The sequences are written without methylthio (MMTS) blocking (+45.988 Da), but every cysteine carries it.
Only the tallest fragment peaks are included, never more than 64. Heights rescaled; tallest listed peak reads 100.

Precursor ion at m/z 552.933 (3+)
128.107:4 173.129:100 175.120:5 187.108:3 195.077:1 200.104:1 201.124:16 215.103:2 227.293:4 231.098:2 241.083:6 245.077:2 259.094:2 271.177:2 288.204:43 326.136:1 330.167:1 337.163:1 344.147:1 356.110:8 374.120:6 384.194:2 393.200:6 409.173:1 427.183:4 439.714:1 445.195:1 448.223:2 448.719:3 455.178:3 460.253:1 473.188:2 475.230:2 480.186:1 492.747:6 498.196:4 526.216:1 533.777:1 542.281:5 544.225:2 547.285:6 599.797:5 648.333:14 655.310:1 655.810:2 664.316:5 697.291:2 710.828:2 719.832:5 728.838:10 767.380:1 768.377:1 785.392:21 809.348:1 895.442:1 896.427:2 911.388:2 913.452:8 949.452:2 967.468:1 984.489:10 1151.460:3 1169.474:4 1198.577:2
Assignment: SIEEDVAQHTSGDLR
Estimated confidence: 0.99
PTMs: none | Calculated mass: 1655.7751 Da | Share of listed intensity explained: 87% | Bonds covered: 12 of 14 | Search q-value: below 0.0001 | Measured neutral mass: 1655.777 Da
Annotated peaks: 173.129 a2, 288.204 y2, 785.392 y7, 201.124 b2, 648.333 y6, 984.489 y9, 728.838 y13^2, 356.110 internal EED-H2O, 913.452 y8, 241.083 internal EE-H2O, 374.120 internal EED, 393.200 y7^2, 547.285 y5, 492.747 y9^2, 599.797 y11^2, 175.120 y1, 719.832 y13-H2O^2, 542.281 y10^2, 664.316 y12^2, 448.719 y8-NH3^2, 187.108 internal DV-CO, 384.194 y7-H2O^2, 231.098 internal EE-CO, 896.427 y8-NH3, 448.223 y8-H2O^2, 1198.577 y11, 259.094 internal EE, 473.188 internal EEDV, 655.810 y12-NH3^2, 215.103 internal DV, 245.077 internal ED, 271.177 y2-NH3, 460.253 y4, 895.442 y8-H2O, 330.167 b3, 655.310 y12-H2O^2, 200.104 internal AQ, 326.136 internal EDV-H2O, 967.468 y9-NH3, 767.380 y7-H2O, 344.147 internal EDV, 337.163 internal AQH

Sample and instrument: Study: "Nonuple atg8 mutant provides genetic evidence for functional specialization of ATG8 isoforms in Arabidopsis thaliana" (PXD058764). Material from Arabidopsis thaliana was analysed. Recorded for this sample: strain: Col-0; material: seedlings, 7-day-old; extract: streptavidin pull-down of biotinylated proteins, on-bead trypsin digest. Proteins were proteolysed with trypsin. For these measurements the instrument was Orbitrap Exploris 480 and fragmentation was done by HCD.